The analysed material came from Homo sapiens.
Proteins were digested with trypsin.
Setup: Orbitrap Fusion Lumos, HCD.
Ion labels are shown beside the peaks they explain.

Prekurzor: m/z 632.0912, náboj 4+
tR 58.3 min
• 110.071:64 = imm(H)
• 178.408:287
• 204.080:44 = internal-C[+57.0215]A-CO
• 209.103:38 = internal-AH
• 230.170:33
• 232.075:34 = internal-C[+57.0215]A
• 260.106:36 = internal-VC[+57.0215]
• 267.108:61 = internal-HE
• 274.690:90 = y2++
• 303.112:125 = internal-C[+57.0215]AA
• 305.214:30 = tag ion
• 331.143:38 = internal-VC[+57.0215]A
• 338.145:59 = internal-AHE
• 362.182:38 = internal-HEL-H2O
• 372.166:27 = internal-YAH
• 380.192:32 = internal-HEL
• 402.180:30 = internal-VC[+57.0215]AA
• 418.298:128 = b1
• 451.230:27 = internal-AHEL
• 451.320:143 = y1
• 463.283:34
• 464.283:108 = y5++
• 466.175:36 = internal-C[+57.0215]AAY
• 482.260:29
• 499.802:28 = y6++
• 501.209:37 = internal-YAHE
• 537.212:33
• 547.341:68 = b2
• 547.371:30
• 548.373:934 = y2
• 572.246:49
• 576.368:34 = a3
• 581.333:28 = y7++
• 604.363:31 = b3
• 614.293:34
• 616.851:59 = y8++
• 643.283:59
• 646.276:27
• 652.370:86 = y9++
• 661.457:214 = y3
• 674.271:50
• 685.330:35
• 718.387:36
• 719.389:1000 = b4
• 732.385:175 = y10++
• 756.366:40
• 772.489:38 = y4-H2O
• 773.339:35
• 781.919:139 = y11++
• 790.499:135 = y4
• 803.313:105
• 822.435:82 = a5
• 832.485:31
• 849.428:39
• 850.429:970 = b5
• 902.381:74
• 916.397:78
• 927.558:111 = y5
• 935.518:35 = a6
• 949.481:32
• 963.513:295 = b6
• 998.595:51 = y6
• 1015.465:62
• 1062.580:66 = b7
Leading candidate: [+304.2071]-IEGDMIVC[+57.0215]AAYAHELPK[+304.2071]
ID confidence: 0.99
Modified residues: a TMTpro tag on the N-terminus, carbamidomethylation on C8 and a TMTpro tag on K17 | Theoretical neutral mass: 2524.3315 Da | Explained intensity: 82% | Residues the ladder does not order: none